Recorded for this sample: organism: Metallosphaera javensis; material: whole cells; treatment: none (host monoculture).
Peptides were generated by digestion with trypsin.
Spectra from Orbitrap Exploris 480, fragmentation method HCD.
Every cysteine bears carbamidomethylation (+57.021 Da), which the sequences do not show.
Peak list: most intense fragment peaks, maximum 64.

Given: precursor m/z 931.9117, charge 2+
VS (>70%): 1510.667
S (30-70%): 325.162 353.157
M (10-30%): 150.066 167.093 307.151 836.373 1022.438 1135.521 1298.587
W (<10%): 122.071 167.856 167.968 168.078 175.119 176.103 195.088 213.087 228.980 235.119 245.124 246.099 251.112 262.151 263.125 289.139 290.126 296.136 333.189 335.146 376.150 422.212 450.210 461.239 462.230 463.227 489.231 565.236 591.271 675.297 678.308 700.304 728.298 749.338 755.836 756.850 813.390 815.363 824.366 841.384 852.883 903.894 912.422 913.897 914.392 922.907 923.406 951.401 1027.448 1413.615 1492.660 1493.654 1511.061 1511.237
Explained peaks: y1 +R 175.12; y2 +S 262.15; y3 +A 333.19; y4 +E 462.23; y5 +E 591.27; y6 +S 678.31; y7 +A 749.34; y8 +S 836.37; y9 +D 951.40; y10 +A 1022.44; y11 +I 1135.52; y12 +Y 1298.59; y13 +D 1413.62; y14 +P 1510.67; y14 2+ 755.84; y15 2+ +H 824.37; y16 2+ +G 852.88; b4 353.16; b5 +P 450.21; b6 +D 565.24; b7 +Y 728.30; b8 +I 841.38; b9 +A 912.42; b10 +D 1027.45; y2-NH3 245.12; y14-H2O 1492.66; y15-H2O 2+ 815.36; b4-H2O 335.15; a4 325.16; a5 422.21; a7 700.30; a8 813.39; parent-H2O 2+ 922.91; parent-NH3 2+ 923.41; int. GH-CO 167.09; int. GH 195.09; int. PD 213.09; int. HP 235.12; int. TGH 296.14; int. PDY 376.15; int. PDYI 489.23; int. PDYIAD 675.30; y14-H2O M+1 1493.65
Rank 1: GTGHPDYIADSASEEASR - 99%
Monoisotopic mass: 1861.8078 Da | Error: +0.5 ppm | Explained intensity: 87% | Observed mass: 1861.809 Da | Residues the ladder does not order: G1-T2